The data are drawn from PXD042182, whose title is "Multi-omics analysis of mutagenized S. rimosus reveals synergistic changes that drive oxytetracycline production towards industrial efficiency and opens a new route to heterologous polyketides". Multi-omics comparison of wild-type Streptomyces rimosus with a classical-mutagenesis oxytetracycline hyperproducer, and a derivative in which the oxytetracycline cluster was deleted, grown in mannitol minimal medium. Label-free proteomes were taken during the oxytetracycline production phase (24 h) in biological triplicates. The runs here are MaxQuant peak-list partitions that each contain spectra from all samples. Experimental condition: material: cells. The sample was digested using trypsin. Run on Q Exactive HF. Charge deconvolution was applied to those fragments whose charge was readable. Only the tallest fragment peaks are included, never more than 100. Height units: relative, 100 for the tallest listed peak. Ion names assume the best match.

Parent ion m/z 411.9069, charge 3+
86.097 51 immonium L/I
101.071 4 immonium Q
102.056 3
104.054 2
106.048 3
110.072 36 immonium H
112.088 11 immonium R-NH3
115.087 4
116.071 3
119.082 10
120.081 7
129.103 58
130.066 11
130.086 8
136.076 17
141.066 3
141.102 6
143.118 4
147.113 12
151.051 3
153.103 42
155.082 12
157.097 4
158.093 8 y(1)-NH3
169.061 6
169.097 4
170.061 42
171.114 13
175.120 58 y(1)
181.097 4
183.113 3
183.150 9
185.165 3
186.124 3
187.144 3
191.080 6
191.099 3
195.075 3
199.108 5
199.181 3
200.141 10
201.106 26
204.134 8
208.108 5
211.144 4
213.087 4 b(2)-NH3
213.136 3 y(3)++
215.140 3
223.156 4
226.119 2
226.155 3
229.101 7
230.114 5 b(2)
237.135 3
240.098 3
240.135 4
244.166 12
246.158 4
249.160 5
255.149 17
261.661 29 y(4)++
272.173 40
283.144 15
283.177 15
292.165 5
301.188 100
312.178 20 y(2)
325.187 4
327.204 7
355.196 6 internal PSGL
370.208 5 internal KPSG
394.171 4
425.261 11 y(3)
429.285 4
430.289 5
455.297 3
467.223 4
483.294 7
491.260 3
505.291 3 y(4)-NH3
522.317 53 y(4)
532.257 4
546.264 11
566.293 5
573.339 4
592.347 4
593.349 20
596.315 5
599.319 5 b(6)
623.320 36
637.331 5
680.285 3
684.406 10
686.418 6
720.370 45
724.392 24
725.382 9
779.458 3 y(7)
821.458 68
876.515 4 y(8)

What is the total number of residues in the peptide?
Residue count: 11.

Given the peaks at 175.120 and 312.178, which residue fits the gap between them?
The interval measures 137.058 and matches histidine (H), residue mass 137.059.

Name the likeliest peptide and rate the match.
TQKPSGLPIHR, high, 99%